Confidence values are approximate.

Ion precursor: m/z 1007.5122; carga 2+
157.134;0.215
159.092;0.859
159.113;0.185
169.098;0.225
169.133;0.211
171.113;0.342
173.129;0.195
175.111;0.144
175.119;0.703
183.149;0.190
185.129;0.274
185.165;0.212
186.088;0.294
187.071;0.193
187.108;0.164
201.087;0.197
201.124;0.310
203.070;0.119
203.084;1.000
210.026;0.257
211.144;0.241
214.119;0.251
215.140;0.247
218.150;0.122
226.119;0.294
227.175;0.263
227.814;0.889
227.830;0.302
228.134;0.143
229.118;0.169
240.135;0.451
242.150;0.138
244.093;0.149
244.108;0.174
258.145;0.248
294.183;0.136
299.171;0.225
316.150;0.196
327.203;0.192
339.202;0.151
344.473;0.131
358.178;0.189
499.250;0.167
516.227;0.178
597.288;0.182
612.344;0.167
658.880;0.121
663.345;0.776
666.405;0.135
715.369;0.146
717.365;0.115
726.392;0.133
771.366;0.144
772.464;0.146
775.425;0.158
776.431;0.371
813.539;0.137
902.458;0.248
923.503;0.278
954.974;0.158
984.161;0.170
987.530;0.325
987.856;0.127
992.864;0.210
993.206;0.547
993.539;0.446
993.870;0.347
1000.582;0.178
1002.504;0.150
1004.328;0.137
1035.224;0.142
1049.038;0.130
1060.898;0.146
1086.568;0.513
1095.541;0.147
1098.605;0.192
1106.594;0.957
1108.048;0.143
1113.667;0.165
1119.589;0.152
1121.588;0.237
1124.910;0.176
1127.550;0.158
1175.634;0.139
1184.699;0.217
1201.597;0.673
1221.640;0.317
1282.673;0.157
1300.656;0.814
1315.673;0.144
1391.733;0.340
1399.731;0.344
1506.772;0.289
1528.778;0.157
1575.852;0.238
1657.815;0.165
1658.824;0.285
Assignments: [(1300.656, "y10"), (663.345, "y5"), (175.119, "y1"), (1201.597, "y9"), (1086.568, "y8"), (240.135, "b3-H2O"), (776.431, "y6"), (1399.731, "y11"), (171.113, "b2"), (1658.824, "y13 isotope"), (923.503, "y7"), (258.145, "b3"), (316.150, "SVE internal"), (597.288, "b6-H2O"), (1657.815, "y13"), (1528.778, "y12"), (339.202, "b4-H2O")]
Suggested sequence: AVSVEEVVDYFLPYVER
Confidence: 0.99
Modifications: none | Molecular formula: C94H140N20O29 | Theoretical neutral mass: 2013.0095 Da | Cleavages seen: 12 of 16 | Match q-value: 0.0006 | Precursor neutral mass: 2013.010 Da | Order not shown by the fragments: A1-V2, P13-E16
Probable co-eluting peptide: AAALLDEFALLDITQLAAR/2 at m/z 1008.06, with b3 214.119, b4 327.203, y7 772.464, b9 902.458, y9 1000.582, y10 1113.667, y11 1184.699

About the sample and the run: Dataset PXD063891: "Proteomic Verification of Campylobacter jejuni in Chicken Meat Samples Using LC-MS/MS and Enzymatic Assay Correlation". For digestion, trypsin was used. The instrument used was Orbitrap Exploris 240.